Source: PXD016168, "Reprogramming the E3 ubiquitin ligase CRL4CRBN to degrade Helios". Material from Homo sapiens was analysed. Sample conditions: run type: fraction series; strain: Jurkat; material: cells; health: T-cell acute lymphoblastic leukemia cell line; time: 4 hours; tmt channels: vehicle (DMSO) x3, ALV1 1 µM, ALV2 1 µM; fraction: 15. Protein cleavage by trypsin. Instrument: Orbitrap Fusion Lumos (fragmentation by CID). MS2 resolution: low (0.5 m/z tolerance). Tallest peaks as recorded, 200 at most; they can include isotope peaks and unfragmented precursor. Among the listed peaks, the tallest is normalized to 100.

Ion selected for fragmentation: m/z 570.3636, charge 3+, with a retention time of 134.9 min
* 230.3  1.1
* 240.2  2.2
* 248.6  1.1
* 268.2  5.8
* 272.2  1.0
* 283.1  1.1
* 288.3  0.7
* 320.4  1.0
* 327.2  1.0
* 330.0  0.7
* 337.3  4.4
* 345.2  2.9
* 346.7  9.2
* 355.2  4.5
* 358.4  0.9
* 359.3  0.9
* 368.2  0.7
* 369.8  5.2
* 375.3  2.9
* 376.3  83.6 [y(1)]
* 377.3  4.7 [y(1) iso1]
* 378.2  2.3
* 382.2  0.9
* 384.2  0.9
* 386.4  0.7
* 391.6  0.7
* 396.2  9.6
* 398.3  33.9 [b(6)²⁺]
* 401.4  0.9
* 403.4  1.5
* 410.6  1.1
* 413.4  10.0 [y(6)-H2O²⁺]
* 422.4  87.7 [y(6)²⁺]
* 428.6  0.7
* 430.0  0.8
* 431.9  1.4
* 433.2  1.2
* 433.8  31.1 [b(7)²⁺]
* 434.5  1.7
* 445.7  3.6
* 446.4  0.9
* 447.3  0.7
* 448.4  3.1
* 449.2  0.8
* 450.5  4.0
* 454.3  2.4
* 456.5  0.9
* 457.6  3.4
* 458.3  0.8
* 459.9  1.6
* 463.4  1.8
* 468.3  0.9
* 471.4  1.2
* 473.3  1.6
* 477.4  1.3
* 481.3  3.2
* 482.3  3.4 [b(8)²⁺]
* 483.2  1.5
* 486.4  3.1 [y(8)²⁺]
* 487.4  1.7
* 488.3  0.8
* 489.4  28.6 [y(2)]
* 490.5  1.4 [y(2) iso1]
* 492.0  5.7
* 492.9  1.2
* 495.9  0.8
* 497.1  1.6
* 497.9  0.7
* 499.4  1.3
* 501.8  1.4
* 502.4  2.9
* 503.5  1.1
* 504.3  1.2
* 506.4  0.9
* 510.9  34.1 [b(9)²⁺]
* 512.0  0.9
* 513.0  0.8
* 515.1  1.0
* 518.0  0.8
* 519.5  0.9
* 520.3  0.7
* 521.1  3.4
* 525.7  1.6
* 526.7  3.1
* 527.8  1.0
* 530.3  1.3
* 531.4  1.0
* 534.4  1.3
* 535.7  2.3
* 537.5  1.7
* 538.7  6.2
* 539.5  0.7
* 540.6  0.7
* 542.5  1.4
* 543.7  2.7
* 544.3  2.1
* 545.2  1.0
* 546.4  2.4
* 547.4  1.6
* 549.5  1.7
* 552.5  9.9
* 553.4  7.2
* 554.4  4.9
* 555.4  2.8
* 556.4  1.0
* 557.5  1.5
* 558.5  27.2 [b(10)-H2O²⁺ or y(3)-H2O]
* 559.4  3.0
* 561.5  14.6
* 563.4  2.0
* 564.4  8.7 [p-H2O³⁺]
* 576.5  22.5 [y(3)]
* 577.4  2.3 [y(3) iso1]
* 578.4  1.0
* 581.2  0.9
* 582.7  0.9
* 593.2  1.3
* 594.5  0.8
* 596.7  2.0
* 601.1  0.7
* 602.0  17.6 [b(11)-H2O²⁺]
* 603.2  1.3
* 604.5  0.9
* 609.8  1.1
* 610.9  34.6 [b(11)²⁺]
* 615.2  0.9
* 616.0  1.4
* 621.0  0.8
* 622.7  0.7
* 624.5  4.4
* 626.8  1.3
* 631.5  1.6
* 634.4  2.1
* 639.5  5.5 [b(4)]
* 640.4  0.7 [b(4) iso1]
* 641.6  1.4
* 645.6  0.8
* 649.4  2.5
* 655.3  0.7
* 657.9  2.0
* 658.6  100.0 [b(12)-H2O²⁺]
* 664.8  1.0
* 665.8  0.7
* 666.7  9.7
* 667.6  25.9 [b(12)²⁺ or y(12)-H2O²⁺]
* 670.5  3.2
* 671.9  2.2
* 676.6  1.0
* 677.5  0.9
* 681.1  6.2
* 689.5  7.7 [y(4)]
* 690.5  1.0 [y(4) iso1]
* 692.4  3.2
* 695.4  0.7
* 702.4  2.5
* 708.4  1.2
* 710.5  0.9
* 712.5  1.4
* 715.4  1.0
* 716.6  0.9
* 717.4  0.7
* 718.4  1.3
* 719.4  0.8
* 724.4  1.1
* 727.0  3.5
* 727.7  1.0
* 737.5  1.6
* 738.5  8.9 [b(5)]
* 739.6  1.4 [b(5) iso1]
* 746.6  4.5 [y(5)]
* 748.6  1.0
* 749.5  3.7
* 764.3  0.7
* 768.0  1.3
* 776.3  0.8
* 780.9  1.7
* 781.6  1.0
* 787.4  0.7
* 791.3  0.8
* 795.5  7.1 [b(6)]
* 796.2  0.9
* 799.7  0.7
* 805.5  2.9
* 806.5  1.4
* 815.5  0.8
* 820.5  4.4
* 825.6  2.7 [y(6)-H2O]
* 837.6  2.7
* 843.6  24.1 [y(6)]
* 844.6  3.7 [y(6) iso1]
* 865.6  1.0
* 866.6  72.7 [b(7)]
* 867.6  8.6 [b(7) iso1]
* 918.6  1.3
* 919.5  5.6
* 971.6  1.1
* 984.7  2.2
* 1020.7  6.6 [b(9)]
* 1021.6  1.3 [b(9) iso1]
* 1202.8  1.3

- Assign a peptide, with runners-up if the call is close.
  1. [TMT6plex]-QPALVGAPGLSIK[TMT6plex]	99%